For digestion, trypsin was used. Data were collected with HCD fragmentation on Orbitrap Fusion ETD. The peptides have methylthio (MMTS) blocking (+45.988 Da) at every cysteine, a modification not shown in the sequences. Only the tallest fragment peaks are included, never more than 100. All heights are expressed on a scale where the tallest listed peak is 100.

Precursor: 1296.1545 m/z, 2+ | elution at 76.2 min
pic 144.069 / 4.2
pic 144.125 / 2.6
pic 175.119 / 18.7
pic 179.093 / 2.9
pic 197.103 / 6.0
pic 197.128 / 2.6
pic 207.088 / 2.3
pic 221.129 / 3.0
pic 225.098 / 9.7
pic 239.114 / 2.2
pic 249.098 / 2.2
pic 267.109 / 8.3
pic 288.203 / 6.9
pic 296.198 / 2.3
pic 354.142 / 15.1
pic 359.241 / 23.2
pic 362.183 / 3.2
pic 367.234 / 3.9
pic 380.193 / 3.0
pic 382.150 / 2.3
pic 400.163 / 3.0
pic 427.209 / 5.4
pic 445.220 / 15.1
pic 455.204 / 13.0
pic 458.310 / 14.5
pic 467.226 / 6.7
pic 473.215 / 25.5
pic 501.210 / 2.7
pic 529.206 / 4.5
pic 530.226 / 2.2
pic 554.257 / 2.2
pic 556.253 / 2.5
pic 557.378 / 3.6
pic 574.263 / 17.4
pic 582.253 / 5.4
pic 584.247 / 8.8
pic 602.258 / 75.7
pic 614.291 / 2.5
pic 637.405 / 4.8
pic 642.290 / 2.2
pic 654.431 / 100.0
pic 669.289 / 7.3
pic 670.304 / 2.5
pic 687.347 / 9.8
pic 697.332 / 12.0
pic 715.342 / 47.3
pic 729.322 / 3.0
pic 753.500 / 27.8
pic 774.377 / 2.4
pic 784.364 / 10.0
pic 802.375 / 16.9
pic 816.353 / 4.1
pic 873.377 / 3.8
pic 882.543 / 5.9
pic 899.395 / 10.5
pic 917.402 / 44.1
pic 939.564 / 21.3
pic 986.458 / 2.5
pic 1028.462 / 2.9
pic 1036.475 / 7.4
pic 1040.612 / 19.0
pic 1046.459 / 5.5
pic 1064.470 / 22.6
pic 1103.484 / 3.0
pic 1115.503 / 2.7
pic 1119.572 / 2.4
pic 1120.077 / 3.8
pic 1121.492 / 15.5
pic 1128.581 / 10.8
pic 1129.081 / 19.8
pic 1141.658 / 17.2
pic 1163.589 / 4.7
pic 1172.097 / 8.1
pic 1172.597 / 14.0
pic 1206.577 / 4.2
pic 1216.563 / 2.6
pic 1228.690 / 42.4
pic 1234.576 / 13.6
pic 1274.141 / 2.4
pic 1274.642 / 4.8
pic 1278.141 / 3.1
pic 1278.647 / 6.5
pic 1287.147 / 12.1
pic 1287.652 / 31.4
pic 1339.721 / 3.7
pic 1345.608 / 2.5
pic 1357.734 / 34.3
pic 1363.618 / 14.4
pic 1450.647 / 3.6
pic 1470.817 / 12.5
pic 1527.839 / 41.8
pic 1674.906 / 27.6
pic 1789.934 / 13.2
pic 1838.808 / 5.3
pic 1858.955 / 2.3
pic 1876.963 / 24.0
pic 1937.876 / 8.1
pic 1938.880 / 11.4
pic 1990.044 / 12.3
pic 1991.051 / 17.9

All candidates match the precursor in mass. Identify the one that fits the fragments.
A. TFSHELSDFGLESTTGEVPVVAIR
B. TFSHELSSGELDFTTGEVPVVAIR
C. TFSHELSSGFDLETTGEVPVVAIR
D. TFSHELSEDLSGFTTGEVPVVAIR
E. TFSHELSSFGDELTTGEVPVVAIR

Answer A: TFSHELSDFGLESTTGEVPVVAIR. Matched fragment ions of the b and y series: 33 for A, 23 for B, 23 for C, 24 for D and 25 for E.

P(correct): 0.99
Assigned peaks: 175.119: y(1) | 197.103: internal SH-CO | 197.128: internal VP | 207.088: internal SH-H2O | 221.129: a(2) | 225.098: internal SH | 239.114: internal HE-CO | 249.098: internal HE-H2O | 267.109: internal HE | 288.203: y(2) | 296.198: internal VPV | 354.142: internal SHE | 359.241: y(3) | 362.183: internal HEL-H2O | 367.234: internal PVVA | 380.193: internal HEL | 445.220: a(4) | 455.204: b(4)-H2O | 458.310: y(4) | 467.226: internal SHEL | 473.215: b(4) | 501.210: internal FSHE | 557.378: y(5) | 574.263: a(5) | 584.247: b(5)-H2O | 602.258: b(5) | 637.405: y(6)-NH3 | 654.431: y(6) | 687.347: a(6) | 697.332: b(6)-H2O | 715.342: b(6) | 753.500: y(7) | 774.377: a(7) | 784.364: b(7)-H2O | 802.375: b(7) | 882.543: y(8) | 899.395: b(8)-H2O | 917.402: b(8) | 939.564: y(9) | 1036.475: a(9) | 1040.612: y(10) | 1046.459: b(9)-H2O | 1064.470: b(9) | 1103.484: b(10)-H2O | 1119.572: y(21)-H2O^2+ | 1120.077: y(21)-NH3^2+ | 1121.492: b(10) | 1128.581: y(21)^2+ | 1129.081: y(21)^2+ isotope | 1141.658: y(11) | 1163.589: y(22)-NH3^2+ | 1172.097: y(22)^2+ | 1172.597: y(22)^2+ isotope | 1206.577: a(11) | 1216.563: b(11)-H2O | 1228.690: y(12) | 1234.576: b(11) | 1287.147: p-H2O^2+ | 1287.652: p-NH3^2+ | 1339.721: y(13)-H2O | 1345.608: b(12)-H2O | 1357.734: y(13) | 1363.618: b(12) | 1450.647: b(13) | 1470.817: y(14) | 1527.839: y(15) | 1674.906: y(16) | 1789.934: y(17) | 1838.808: b(17) | 1858.955: y(18)-H2O | 1876.963: y(18) | 1937.876: b(18) | 1938.880: b(18) isotope | 1990.044: y(19) | 1991.051: y(19) isotope